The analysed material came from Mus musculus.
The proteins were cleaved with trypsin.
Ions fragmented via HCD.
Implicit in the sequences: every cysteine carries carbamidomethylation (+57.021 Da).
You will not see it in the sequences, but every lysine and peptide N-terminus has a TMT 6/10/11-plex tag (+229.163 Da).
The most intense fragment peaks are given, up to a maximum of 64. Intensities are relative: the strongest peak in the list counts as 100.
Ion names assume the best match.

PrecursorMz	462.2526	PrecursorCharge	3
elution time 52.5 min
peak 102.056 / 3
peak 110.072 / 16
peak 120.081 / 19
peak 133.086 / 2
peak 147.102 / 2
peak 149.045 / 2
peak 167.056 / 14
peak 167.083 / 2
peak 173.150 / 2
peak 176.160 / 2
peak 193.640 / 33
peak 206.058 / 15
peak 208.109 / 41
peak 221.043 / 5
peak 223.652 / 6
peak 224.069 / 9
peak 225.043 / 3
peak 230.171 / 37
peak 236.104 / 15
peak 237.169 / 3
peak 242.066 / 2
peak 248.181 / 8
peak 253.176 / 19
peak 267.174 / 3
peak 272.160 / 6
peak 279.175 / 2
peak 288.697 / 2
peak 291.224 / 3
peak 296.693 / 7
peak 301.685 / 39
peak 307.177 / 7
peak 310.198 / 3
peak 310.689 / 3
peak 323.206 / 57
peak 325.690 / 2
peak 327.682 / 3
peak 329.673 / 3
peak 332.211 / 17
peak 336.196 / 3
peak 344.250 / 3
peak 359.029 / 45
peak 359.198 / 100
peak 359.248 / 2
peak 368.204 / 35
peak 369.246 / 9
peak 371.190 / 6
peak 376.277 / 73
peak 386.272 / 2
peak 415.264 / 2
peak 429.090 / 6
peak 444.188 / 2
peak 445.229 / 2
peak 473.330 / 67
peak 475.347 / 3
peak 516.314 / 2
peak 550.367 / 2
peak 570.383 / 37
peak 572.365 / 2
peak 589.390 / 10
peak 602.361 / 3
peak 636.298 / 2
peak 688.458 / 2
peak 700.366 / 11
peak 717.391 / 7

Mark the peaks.
359.198 → b4-98^2
376.277 → y1
473.330 → y2
301.685 → b3-98^2
570.383 → y3
230.171 → cleaved tag
193.640 → b1^2
120.081 → immonium F
717.391 → b4-98
237.169 → y2^2
267.174 → b2^2
602.361 → b3-98
516.314 → b2-17
386.272 → b1
359.248 → y1-17

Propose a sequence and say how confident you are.
1) RFS[+79.9663]DPPK: 0.99

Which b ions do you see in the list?
b1 and b2.

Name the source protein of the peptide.
SAM and SH3 domain-containing protein 1 (Sash1, P59808), residues 890 to 896.

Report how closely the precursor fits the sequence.
The calculated m/z comes out at 462.2512, for an error of +3.0 ppm.